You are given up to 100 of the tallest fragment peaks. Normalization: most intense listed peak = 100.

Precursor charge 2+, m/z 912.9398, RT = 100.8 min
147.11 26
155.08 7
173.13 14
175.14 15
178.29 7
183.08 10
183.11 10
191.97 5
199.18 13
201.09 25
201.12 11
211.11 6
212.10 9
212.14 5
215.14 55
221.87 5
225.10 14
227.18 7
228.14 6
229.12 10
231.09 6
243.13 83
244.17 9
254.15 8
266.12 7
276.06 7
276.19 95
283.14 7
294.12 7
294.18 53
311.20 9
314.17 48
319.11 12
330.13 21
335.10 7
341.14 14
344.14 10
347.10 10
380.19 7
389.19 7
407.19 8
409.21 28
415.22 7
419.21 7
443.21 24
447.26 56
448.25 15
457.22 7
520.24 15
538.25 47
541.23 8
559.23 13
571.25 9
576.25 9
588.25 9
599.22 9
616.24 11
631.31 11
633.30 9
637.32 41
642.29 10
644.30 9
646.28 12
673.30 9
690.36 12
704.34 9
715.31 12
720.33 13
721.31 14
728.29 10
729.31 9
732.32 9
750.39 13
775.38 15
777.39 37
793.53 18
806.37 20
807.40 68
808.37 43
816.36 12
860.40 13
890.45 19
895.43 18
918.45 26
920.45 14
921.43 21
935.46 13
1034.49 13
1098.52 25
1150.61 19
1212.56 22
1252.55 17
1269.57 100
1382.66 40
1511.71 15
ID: LEAELGNM(diox)QGLVEDFK (90%)
Mods: dioxidation on M8
Molecular formula: C78H125N19O29S
Calculated mass: 1823.8611 Da
Error: +2.1 ppm
From protein: Keratin, type II cytoskeletal 8 (KRT8, P05787)
Location: 161-176
Species: Homo sapiens
Stretches of unproven order: L1-E2, M8-G10
Ions assigned: y1 +K at 147.11, y2 +F at 294.18, y3 +D at 409.21, y4 +E at 538.25, y5 +V at 637.32, y6 +L at 750.39, y9 +M(diox)QG at 1098.52, y10 +N at 1212.56, y11 +G at 1269.57, y12 +L at 1382.66, y13 +E at 1511.71, b2 +LE at 243.13, b3 +A at 314.17, b4 +E at 443.21, y4-H2O at 520.24, y8-NH3 at 918.45, y11-NH3 at 1252.55, a2 at 215.14, a4 at 415.22, internal EAE at 330.13, internal VED at 344.14

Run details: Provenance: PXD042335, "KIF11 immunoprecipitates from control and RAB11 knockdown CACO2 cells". Taxon: Homo sapiens. Anti-KIF11 immunoprecipitation with protein G agarose; SDS-PAGE, Sypro Ruby/Coomassie staining, gel slices pooled into high and low molecular weight samples; in-gel trypsin digestion, C18 desalting; LC-MS/MS on Q Exactive HF. Recorded for this sample: strain: Caco2; material: cell lysate immunoprecipitate. Protein cleavage by trypsin. Run on Q Exactive HF, fragmented with HCD.